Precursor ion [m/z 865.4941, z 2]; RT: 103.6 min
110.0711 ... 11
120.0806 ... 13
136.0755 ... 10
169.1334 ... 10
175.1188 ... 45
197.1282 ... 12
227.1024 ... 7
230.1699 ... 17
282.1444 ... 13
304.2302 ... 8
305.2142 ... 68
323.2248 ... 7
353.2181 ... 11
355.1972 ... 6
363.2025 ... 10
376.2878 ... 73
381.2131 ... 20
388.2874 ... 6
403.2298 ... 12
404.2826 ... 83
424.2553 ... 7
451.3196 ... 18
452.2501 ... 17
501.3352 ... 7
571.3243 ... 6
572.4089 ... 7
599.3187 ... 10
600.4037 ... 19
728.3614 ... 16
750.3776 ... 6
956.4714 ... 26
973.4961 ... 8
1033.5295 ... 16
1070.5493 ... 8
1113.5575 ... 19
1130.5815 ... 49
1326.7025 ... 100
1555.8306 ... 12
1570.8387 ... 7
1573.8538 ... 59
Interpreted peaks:
* 175.12 = y1
* 403.23 = y3
* 750.38 = y6
* 1033.53 = y9
* 1130.58 = y10
* 1326.70 = y12
* 404.28 = b1
* 501.34 = b2
* 600.40 = b3
* 1113.56 = y10-17
* 376.29 = a1
* 572.41 = a3
* 169.13 = int. PV-28
* 197.13 = int. PV
* 282.14 = int. PPS
* 355.20 = int. PSVA
* 381.21 = int. VPPS
* 452.25 = int. PPSVA
* 599.32 = int. PPSVAF
* 120.08 = imm F
* 305.21 = intact tag
ID: (+304.21)-VPVPPSVAFELDR
Probability: 99%
Error: +0.1 ppm
Explained intensity: 70%
Backbone bonds with an ion: 7 of 12
Protein: Rho guanine nucleotide exchange factor 1 (Arhgef1, Q61210)
Location: 110-122
Protein's organism: Mus musculus
Observed mass: 1728.974 Da
Order not fixed by the main ion series: P5-V7, A8-E10, L11-D12

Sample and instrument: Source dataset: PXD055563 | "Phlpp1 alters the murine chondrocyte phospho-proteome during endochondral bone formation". Biological source: Mus musculus. Recorded for this sample: material: chondrocytes; extract: total protein (unenriched); fraction: 08. Enzyme used for proteolysis: trypsin. The instrument used was Orbitrap Fusion Lumos.